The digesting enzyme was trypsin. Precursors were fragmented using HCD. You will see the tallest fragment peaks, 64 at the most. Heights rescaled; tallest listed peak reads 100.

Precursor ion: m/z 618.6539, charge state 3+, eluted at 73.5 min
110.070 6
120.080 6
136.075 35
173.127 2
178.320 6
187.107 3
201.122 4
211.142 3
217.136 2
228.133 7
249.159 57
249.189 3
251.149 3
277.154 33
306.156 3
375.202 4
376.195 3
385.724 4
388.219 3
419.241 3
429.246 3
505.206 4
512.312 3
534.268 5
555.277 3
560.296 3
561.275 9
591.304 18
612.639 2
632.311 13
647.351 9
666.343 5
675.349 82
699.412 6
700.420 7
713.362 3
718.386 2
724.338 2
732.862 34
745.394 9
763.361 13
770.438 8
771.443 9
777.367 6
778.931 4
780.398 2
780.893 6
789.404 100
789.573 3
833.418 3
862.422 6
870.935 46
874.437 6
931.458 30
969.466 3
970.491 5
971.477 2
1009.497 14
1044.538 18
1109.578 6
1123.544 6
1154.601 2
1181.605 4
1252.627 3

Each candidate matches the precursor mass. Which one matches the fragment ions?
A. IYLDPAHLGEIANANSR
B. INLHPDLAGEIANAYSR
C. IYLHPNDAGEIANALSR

A

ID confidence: 99%
Ion assignments:
110.070  imm(H)
136.075  imm(Y)
249.159  a_2
251.149  HL internal
277.154  b_2
306.156  PAH internal
376.195  y_3
419.241  PAHL internal
555.277  b_10++
561.275  y_5
591.304  y_11++
632.311  y_6
647.351  b_12++
666.343  y_13-H2O++
675.349  y_13++
732.862  y_14++
745.394  y_7
780.398  y_15-H2O++
780.893  y_15-NH3++
789.404  y_15++
862.422  y_16-NH3++
870.935  y_16++
874.437  y_8
931.458  y_9
1044.538  y_10
1181.605  y_11
1252.627  y_12